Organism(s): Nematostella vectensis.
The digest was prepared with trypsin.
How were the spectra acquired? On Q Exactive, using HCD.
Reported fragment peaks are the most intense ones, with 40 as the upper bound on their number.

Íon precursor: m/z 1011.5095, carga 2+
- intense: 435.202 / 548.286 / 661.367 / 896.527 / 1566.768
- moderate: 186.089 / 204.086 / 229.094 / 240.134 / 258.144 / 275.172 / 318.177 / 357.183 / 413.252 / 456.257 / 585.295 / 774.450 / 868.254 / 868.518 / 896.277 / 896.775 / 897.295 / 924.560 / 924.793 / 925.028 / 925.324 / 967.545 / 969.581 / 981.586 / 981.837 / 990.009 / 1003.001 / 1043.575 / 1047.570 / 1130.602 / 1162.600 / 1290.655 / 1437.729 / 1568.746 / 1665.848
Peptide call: (carb)-GQKVEFQDC(cam)LLLLC(cam)QK, probability 0.70 or GQK(carb)VEFQDC(cam)LLLLC(cam)QK, probability 0.20
Organism: Nematostella vectensis; Precursor neutral mass: 2021.004 Da
Explained peaks (top candidate): y2+ = 275.172, y3+ = 435.202, y4+ = 548.286, y5+ = 661.367, y6+ = 774.450, y8+ = 1047.570, y9+ = 1162.600, y10+ = 1290.655, y11+ = 1437.729, y12+ = 1566.768, y13+ = 1665.848, b2+ = 229.094, b3+ = 357.183, b4+ = 456.257, b5+ = 585.295, y2-NH3+ = 258.144, prec-NH3++ = 1003.001